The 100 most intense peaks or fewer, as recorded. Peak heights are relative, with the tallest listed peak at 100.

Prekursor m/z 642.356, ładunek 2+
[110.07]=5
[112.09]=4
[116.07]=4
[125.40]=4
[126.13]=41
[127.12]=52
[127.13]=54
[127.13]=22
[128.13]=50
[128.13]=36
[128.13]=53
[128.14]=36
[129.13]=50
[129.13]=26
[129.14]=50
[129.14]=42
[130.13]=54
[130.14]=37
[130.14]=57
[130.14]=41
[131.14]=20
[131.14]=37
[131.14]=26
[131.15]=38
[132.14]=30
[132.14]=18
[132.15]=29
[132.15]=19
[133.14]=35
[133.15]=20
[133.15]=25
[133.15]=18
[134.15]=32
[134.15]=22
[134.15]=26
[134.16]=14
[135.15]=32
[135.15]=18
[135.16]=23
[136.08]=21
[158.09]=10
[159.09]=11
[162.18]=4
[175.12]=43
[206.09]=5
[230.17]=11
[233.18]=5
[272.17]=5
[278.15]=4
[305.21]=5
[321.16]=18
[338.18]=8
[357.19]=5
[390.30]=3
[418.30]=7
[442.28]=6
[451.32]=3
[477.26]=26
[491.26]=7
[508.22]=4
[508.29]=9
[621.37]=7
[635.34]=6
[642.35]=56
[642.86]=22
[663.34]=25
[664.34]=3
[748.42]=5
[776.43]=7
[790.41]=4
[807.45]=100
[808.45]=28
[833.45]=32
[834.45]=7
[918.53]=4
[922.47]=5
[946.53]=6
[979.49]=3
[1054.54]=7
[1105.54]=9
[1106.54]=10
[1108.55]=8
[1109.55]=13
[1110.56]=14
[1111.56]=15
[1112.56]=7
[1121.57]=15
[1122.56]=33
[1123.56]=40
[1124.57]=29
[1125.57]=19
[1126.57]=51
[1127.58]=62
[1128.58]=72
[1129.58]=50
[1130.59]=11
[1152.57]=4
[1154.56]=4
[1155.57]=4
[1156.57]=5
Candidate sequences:
#1 (tmtpro)-GDWIGLYR, probability 0.80
#2 (tmtpro)-GDWLGLYR, probability 0.15
Precursor neutral mass: 1282.697 Da
Annotated peaks (first sequence): 112.09 imm. R-NH3, 126.13 tag reporter, 127.12 tag reporter, 127.13 tag reporter, 127.13 tag reporter, 128.13 tag reporter, 128.13 tag reporter, 128.13 tag reporter, 128.14 tag reporter, 129.13 tag reporter, 129.13 tag reporter, 129.14 tag reporter, 129.14 tag reporter, 130.13 tag reporter, 130.14 tag reporter, 130.14 tag reporter, 130.14 tag reporter, 131.14 tag reporter, 131.14 tag reporter, 131.14 tag reporter, 131.15 tag reporter, 132.14 tag reporter, 132.14 tag reporter, 132.15 tag reporter, 132.15 tag reporter, 133.14 tag reporter, 133.15 tag reporter, 133.15 tag reporter, 133.15 tag reporter, 134.15 tag reporter, 134.15 tag reporter, 134.15 tag reporter, 134.16 tag reporter, 135.15 tag reporter, 135.15 tag reporter, 135.16 tag reporter, 136.08 imm. Y, 158.09 y1-NH3, 159.09 imm. W, 175.12 y1, 305.21 whole tag, 321.16 y2-NH3, 338.18 y2, 357.19 internal WIG, 477.26 b2, 491.26 y4-NH3, 508.29 y4, 621.37 y5, 635.34 a3, 642.35 parent++, 642.86 parent++ iso1, 663.34 b3, 664.34 b3 iso1, 776.43 b4, 790.41 y6-NH3, 807.45 y6, 808.45 y6 iso1, 833.45 b5, 834.45 b5 iso1, 922.47 y7, 946.53 b6

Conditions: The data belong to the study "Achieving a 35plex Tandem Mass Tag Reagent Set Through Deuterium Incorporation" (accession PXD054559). Biological source: Homo sapiens. The sample: material: cells. The peptides result from digestion with trypsin. The data were collected using HCD fragmentation.